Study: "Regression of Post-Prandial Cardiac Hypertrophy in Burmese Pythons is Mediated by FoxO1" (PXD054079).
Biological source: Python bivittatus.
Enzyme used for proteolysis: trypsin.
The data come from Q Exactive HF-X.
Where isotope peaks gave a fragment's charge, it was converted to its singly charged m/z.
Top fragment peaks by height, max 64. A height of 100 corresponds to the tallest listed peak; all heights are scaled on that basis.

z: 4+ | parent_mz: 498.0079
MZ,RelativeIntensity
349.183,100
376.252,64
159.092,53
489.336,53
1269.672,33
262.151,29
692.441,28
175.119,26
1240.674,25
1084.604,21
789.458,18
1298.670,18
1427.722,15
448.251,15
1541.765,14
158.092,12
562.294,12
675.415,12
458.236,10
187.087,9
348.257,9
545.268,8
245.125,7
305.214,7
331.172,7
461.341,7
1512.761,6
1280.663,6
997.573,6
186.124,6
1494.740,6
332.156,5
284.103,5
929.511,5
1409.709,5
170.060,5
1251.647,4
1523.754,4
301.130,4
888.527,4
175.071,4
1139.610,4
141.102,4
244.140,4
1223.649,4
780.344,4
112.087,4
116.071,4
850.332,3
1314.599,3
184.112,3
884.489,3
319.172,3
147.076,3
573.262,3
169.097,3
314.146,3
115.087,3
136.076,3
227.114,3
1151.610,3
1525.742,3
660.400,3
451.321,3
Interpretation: (tmtpro)-AIWNVISWENVSSR, carrying an aluminium ion in place of three protons (+23.958 Da) at an undetermined site (fairly high)
Organism: Python bivittatus; Precursor neutral mass: 1988.002 Da
Ions assigned: 112.087 (immonium R-17); 147.076 (int(SS-28)); 158.092 (y1-17); 159.092 (immonium W); 175.071 (int(SS)); 175.119 (y1); 244.140 (y2-18); 245.125 (y2-17); 262.151 (y2); 301.130 (int(WN)); 305.214 (whole tag); 331.172 (y3-18); 332.156 (y3-17); 348.257 (a1); 349.183 (y3); 376.252 (b1); 448.251 (y4); 461.341 (a2); 489.336 (b2); 545.268 (y5-17); 562.294 (y5); 675.415 (b3); 789.458 (b4); 888.527 (b5); 1314.599 (y11); 1409.709 (b9-18); 1427.722 (b9); 1523.754 (b10-18); 1541.765 (b10)